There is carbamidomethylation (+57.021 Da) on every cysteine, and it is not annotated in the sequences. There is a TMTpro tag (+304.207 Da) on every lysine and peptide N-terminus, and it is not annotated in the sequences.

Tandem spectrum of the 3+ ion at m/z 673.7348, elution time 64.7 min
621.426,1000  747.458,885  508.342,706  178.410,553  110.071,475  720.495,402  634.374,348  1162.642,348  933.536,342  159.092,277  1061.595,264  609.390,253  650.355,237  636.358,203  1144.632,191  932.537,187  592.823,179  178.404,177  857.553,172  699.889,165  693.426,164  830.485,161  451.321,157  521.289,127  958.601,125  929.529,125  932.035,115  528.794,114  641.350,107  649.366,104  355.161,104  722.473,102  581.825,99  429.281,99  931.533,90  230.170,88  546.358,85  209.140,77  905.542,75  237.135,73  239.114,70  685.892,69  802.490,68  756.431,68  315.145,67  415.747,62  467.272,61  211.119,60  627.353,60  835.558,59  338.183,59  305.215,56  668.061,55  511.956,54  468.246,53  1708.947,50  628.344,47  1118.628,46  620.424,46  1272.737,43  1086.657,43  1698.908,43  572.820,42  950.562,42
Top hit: SELLWQTHVLGK
Posterior probability: 0.99
Formula: C81[13C]14H153N19[15N]4O24 | Theoretical neutral mass: 2018.1810 Da | Precursor error: +0.8 ppm | Bonds covered: 10 of 11 | Protein match: Zinc finger protein 830 (ZNF830, Q96NB3) | Protein positions: 62-73 | Observed mass: 2018.183 Da | Stretches of unproven order: S1-E2
Peak assignments: 110.071 imm(H) | 159.092 imm(W) | 209.140 internal-HV-CO | 211.119 internal-TH-CO | 237.135 internal-HV | 239.114 internal-TH | 305.215 cleaved tag | 315.145 internal-WQ | 338.183 internal-THV | 429.281 y5²⁺ | 451.321 y1 | 508.342 y2 | 521.289 b2 | 621.426 y3 | 634.374 b3 | 641.350 b8-H2O²⁺ | 650.355 b8²⁺ | 668.061 prec-NH3³⁺ | 699.889 b9²⁺ | 720.495 y4 | 747.458 b4 | 756.431 b10²⁺ | 857.553 y5 | 905.542 a5 | 933.536 b5 | 958.601 y6 | 1061.595 b6 | 1086.657 y7 | 1144.632 b7-H2O | 1162.642 b7 | 1272.737 y8

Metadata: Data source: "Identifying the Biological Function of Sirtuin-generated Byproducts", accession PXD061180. The sample material stems from Homo sapiens. Sample details: strain: HCT116; material: cell lysate; extract: soluble fraction after 48-58 °C heat gradient; multiplexed treatments: water control, O-acetyl-ADP-ribose, ADP-ribose, nicotinamide, NAD, AMP (1 mM each). Digest: trypsin. The fragmentation method was HCD, and the measurements were made on Orbitrap Fusion Lumos.